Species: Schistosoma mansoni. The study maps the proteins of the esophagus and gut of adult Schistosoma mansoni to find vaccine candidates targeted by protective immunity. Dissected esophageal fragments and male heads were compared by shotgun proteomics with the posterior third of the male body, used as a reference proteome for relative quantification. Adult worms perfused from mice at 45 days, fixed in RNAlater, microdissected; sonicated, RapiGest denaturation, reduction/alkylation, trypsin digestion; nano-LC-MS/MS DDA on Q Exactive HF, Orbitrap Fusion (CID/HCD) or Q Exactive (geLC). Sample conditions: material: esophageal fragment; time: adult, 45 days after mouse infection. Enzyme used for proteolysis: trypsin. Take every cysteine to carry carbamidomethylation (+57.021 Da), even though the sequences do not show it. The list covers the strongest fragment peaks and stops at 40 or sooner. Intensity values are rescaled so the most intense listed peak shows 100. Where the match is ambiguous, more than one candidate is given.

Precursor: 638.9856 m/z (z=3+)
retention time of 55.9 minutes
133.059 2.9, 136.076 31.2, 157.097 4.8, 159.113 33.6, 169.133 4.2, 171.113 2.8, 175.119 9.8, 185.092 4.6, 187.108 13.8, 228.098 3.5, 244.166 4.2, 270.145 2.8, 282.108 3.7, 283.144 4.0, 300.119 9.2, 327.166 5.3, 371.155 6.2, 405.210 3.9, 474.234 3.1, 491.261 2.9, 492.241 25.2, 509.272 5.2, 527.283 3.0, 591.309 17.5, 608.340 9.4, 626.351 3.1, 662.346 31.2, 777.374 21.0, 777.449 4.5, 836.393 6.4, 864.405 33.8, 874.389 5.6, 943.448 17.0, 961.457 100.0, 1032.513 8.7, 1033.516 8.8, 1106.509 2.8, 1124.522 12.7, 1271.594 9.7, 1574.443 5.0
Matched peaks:
136.076	Y immonium
157.097	internal PS-CO
159.113	a2+
171.113	internal IG
175.119	y1+
185.092	internal PS
187.108	b2+
282.108	internal PSD-H2O
300.119	internal PSD
371.155	internal PSDA
405.210	y3+
474.234	y4-H2O+
492.241	y4+
527.283	b6-H2O+
591.309	y5+
626.351	b7-H2O+
662.346	y6+
777.374	y7+
864.405	y8+
943.448	y9-H2O+
961.457	y9+
1106.509	y10-H2O+
1124.522	y10+
1271.594	y11+
Peptide call: SVIGSTVFYPSDAVSTER [0.99]
Modifications: none; Calculated mass: 1913.9371 Da; Error: -1.1 ppm; Explained intensity: 83%; Bonds covered: 11 of 17; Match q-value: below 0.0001; Stretches of unproven order: S1-V2, I3-V7, T16-E17